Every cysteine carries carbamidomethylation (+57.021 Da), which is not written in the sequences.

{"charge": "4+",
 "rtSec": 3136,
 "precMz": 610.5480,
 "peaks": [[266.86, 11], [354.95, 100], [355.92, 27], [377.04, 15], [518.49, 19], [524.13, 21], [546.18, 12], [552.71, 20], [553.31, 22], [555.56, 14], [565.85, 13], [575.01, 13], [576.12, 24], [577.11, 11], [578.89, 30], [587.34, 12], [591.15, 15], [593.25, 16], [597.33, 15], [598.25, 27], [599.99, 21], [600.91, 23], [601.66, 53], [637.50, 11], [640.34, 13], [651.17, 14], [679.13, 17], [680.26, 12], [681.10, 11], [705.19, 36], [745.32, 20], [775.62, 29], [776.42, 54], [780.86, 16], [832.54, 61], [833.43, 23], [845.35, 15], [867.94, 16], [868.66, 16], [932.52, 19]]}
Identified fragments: 576.12 y5, 705.19 y6, 745.32 y13++, 780.86 y14++, 845.35 y15++, 775.62 b13++, 832.54 b14++, 867.94 b15++, 578.89 b15+++, 932.52 b16++, 651.17 b17+++, 593.25 a5, 577.11 y5 iso1
Candidate sequences:
1) IQHELEEAEERADIAESQVN(+0.98)K | outside chance, 35%
2) LQHELEEAEERADIAESQVN(+0.98)K | outside chance, 35%
3) IQHELEEAEERADIAESQ(+0.98)VNK | outside chance, 20%
Observed mass: 2438.163 Da

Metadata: Proteins were subjected to digestion with trypsin. The data were collected using CID fragmentation. Fragment m/z values are accurate only to about 0.5.